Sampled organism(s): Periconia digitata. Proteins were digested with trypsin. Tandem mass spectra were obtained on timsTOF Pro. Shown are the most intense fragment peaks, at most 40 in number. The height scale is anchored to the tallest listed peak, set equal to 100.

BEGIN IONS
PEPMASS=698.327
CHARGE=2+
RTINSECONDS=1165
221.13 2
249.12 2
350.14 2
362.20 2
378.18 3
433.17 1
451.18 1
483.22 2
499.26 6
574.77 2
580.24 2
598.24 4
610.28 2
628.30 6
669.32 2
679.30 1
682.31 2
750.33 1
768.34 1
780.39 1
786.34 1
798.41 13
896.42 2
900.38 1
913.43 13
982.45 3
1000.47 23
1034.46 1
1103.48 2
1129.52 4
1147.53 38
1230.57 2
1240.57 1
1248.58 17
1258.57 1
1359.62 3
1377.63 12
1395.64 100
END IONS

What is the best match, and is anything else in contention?
FTFSDVAEHNTK (confidence 99%)

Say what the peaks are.
362.20: y3, 499.26: y4, 628.30: y5, 798.41: y7, 913.43: y8, 1000.47: y9, 1147.53: y10, 1248.58: y11, 249.12: b2, 483.22: b4, 598.24: b5, 768.34: b7, 1034.46: b9, 610.28: y5-H2O, 682.31: y6-NH3, 780.39: y7-H2O, 896.42: y8-NH3, 982.45: y9-H2O, 1129.52: y10-H2O, 1230.57: y11-H2O, 378.18: b3-H2O, 580.24: b5-H2O, 679.30: b6-H2O, 750.33: b7-H2O, 221.13: a2, 1395.64: prec, 350.14: internal-FSD, 451.18: internal-TFSD

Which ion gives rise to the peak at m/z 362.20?
The signal at m/z 362.20 corresponds to y3, namely the last 3 residues (NTK), charge 1+.

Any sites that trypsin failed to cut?
No missed cleavages.